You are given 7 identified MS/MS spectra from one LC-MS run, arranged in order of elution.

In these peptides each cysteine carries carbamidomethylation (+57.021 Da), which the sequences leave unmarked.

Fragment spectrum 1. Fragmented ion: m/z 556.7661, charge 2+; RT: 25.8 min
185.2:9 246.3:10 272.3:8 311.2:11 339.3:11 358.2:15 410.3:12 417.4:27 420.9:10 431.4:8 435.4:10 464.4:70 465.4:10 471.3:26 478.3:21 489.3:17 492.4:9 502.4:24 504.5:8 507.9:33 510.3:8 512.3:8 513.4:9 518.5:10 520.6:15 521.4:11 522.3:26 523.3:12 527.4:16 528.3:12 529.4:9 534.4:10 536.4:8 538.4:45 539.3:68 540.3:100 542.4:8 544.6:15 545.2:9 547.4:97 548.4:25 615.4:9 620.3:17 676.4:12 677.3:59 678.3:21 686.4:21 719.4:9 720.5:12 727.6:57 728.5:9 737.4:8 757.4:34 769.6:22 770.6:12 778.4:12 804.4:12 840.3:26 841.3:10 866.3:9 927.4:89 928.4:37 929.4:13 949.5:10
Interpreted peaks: 246.3: y2 | 489.3: y4 | 620.3: y5 | 677.3: y6 | 339.3: y6 2+ | 840.3: y7 | 420.9: y7 2+ | 927.4: y8 | 464.4: y8 2+ | 185.2: b2 | 272.3: b3 | 492.4: b5 | 866.3: b8 | 547.4: parent-H2O 2+ | 678.3: y6 13C | 841.3: y7 13C | 928.4: y8 13C
Best match: AISYGMQDAR picked at isotope +1
Probability: 99%
Runners-up: nothing close

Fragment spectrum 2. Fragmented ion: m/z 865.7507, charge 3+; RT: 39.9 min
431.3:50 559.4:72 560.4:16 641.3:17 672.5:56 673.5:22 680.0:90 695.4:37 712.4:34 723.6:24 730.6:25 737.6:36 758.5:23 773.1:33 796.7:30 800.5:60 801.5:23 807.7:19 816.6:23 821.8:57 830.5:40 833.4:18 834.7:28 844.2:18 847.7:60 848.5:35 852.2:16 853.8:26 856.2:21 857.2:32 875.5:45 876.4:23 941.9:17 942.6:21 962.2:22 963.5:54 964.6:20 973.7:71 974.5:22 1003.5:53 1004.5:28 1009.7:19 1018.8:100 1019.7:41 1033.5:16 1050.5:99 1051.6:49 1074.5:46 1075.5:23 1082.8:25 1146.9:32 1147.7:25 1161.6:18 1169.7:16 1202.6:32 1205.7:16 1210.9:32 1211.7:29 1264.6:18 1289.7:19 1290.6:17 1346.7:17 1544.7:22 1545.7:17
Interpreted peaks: 431.3: y3 | 559.4: y4 | 672.5: y5 | 800.5: y6 | 963.5: y7 | 1050.5: y8 | 1264.6: y10 | 796.7: y13 2+ | 941.9: y16 2+ | 1169.7: y20 2+ | 641.3: b5 | 712.4: b6 | 875.5: b7 | 1003.5: b9 | 1074.5: b10 | 1202.6: b11 | 723.6: b13 2+ | 1544.7: b14 | 773.1: b14 2+ | 816.6: b15 2+ | 962.2: b17 2+ | 1018.8: b18 2+ | 1082.8: b19 2+ | 1146.9: b20 2+ | 1210.9: b21 2+ | 1033.5: y8-NH3 | 1009.7: b18-H2O 2+ | 560.4: y4 13C | 673.5: y5 13C | 801.5: y6 13C | 876.4: b7 13C | 964.6: y7 13C | 1004.5: b9 13C | 1051.6: y8 13C | 1075.5: b10 13C | 1545.7: b14 13C
Best match: QQQQQAYGAAQQDVSYQLQQQR picked at isotope +1
Probability: 99%
Runners-up: nothing close

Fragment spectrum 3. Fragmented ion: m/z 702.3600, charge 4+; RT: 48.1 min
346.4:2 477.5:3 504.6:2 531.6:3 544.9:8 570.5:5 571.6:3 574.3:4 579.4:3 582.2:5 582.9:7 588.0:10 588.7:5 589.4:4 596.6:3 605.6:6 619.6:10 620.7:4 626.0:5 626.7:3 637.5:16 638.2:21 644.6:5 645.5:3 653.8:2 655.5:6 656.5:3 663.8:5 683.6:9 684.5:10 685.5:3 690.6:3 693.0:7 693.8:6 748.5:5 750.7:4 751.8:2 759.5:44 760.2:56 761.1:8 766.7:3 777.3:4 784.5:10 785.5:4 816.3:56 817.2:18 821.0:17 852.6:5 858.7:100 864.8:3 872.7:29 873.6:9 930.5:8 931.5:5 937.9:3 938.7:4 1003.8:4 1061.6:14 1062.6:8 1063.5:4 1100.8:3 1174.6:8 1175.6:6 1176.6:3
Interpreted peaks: 637.5: y11 2+ | 759.5: y13 2+ | 816.3: y14 2+ | 872.7: y15 2+ | 930.5: b8 | 1061.6: b9 | 1174.6: b10 | 588.0: b10 2+ | 579.4: y5-NH3 | 931.5: b8 13C | 1062.6: b9 13C | 1175.6: b10 13C
Best match: TMLMKPDIMLLDEPTNHLDVHNVK picked at isotope +2
Probability: 90%
Runners-up: nothing close

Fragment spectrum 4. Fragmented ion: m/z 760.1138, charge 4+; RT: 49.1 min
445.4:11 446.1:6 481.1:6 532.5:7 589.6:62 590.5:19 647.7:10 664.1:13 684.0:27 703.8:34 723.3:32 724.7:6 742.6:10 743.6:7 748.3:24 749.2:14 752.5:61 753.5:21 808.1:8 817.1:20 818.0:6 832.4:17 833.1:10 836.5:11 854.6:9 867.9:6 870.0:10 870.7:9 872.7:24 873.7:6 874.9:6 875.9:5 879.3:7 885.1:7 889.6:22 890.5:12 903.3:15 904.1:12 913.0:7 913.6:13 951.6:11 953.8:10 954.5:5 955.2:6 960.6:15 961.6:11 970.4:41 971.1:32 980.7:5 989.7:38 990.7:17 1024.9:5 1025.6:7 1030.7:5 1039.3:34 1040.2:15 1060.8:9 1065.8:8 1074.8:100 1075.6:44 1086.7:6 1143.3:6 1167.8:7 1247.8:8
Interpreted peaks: 532.5: y4 | 589.6: y5 | 752.5: y6 | 889.6: y7 | 445.4: y7 2+ | 960.6: y8 | 481.1: y8 2+ | 647.7: y11 2+ | 1167.8: y20 2+ | 1247.8: y21 2+ | 870.0: y22 3+ | 970.4: y25 3+ | 872.7: b15 2+ | 989.7: b17 2+ | 1039.3: b18 2+ | 1074.8: b19 2+ | 1143.3: b20 2+ | 817.1: b21 3+ | 980.7: b17-H2O 2+ | 1065.8: b19-H2O 2+ | 590.5: y5 13C | 753.5: y6 13C | 890.5: y7 13C | 961.6: y8 13C
Best match: KGDEICYSYGALRDDYAVAHYGFLPR picked at isotope +1
Probability: 99%
Runners-up: nothing close

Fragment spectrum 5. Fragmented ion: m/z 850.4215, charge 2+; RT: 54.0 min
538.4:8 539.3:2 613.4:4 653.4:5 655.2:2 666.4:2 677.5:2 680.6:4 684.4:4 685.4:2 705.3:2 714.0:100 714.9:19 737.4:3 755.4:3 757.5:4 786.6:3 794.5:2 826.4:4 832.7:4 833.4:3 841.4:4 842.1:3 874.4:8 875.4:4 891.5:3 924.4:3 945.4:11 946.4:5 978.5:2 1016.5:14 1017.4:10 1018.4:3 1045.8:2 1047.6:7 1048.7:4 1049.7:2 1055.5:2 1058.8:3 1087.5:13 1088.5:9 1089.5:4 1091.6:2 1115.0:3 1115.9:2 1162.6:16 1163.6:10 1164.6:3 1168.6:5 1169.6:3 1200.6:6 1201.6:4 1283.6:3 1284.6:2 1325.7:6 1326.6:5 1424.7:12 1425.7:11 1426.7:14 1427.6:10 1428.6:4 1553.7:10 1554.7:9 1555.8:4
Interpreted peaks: 538.4: y4 | 653.4: y5 | 1055.5: y8 | 1168.6: y9 | 1283.6: y10 | 1047.6: b9 | 1162.6: b10 | 1325.7: b11 | 1424.7: b12 | 1553.7: b13 | 841.4: parent-H2O 2+ | 539.3: y4 13C | 1048.7: b9 13C | 1163.6: b10 13C | 1169.6: y9 13C | 1284.6: y10 13C | 1326.6: b11 13C | 1425.7: b12 13C | 1554.7: b13 13C
Best match: LGFVDLMRDDYVEK
Probability: 90%
Runners-up: nothing close

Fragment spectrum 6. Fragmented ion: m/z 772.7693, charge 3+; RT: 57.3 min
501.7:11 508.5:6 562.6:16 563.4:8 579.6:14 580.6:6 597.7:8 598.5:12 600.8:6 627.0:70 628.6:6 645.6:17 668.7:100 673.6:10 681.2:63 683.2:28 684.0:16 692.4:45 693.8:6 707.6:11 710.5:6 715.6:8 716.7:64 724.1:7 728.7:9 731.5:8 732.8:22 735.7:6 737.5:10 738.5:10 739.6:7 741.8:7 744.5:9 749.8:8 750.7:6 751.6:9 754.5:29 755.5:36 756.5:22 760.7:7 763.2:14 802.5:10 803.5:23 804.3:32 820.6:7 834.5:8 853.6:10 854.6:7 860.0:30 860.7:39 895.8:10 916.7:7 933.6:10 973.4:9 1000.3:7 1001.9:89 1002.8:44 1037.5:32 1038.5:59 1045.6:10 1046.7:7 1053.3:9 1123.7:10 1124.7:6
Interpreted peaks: 1123.7: y11 | 683.2: y14 2+ | 732.8: y15 2+ | 803.5: y17 2+ | 860.0: y18 2+ | 895.8: y19 2+ | 1001.9: y21 2+ | 1037.5: y22 2+ | 710.5: b7 | 645.6: b14 2+ | 681.2: b15 2+ | 834.5: b9-H2O | 933.6: b10-H2O | 597.7: y12 2+ or y19 3+ | 1124.7: y11 13C
Best match: ELAPDALAAVLGAPAGAHVLVGFR picked at isotope +1
Probability: 90%
Runners-up: nothing close

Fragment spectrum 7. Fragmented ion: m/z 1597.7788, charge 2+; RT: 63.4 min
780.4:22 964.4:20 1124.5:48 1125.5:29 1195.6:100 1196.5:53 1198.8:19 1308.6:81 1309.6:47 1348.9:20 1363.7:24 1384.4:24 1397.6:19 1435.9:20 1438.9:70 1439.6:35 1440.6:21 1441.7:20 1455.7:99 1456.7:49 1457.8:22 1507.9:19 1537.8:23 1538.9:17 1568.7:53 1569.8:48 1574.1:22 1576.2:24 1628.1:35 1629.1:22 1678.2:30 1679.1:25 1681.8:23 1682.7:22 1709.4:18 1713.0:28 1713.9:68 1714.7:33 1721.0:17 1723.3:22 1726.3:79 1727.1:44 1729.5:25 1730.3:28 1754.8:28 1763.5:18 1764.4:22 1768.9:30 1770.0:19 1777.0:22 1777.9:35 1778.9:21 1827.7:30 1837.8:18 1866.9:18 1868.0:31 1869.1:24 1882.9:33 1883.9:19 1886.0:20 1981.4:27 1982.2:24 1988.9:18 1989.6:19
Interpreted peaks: 964.4: y7 | 1124.5: y8 | 1195.6: y9 | 1308.6: y10 | 1455.7: y11 | 1568.7: y12 | 1681.8: y13 | 1768.9: y14 | 1882.9: y15 | 1198.8: y20 2+ | 1348.9: y24 2+ | 1384.4: y25 2+ | 1886.0: b19 | 780.4: b9-H2O | 1721.0: b18-H2O | 1868.0: b19-H2O | 1125.5: y8 13C | 1196.5: y9 13C | 1309.6: y10 13C | 1456.7: y11 13C | 1569.8: y12 13C | 1682.7: y13 13C | 1770.0: y14 13C | 1869.1: b19-H2O 13C | 1883.9: y15 13C
Best match: EILAAGGSVPVSVMNSLLFLACGCEQWER picked at isotope +1
Probability: 90%
Runners-up: nothing close

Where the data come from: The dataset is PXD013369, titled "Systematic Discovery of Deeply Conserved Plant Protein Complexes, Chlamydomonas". The material is from Chlamydomonas reinhardtii. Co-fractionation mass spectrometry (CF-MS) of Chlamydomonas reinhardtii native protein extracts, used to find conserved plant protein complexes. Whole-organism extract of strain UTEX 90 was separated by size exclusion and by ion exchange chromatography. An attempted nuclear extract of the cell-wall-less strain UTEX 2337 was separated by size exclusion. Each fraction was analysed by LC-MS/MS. The sample: run type: fraction series; material: whole cells; fraction: 50. Proteins were proteolysed with trypsin. The fragments were produced by CID. Expect fragment mass errors of up to 0.5 m/z.